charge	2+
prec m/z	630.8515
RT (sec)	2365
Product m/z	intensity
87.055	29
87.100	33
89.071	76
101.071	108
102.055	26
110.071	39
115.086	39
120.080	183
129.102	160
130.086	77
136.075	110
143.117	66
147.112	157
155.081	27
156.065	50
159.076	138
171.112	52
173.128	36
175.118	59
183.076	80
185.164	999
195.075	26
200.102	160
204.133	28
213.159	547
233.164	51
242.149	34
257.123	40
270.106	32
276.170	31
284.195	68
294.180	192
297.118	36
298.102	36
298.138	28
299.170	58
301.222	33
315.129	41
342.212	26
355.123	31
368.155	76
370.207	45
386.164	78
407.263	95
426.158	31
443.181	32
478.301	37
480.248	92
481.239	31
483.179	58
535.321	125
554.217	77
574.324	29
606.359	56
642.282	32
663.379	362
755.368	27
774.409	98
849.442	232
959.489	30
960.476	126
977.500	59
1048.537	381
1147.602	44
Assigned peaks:
147.112,y1
294.180,y2
407.263,y3
478.301,y4
535.321,y5
606.359,y6
663.379,y7
849.442,y8
977.500,y9
1048.537,y10
1147.602,y11
213.159,b2
284.195,b3
129.102,y1-H2O
130.086,y1-NH3
276.170,y2-H2O
959.489,y9-H2O
960.476,y9-NH3
480.248,y9-H2O²⁺
185.164,a2
143.117,int(VA-CO)
171.112,int(VA)
200.102,int(AQ)
242.149,int(GAL)
257.123,int(GAGA)
297.118,int(QE[Carbamidomethyl]-H2O)
299.170,int(VAQ)
315.129,int(QE[Carbamidomethyl])
368.155,int(AQE[Carbamidomethyl]-H2O)
386.164,int(AQE[Carbamidomethyl])
101.071,Imm-Q
120.080,Imm-F
Match: IVAQE[Carbamidomethyl]GAGALFK [0.90]
Chemical formula: C57H93N15O17; Intensity explained: 76%; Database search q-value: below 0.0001; Order not shown by the fragments: none

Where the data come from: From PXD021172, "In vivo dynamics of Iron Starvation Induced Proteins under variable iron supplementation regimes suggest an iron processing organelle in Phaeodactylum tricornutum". Species of origin: Phaeodactylum tricornutum. Sample details: material: cells. Proteins were subjected to digestion with trypsin. Data were collected on Q Exactive Plus.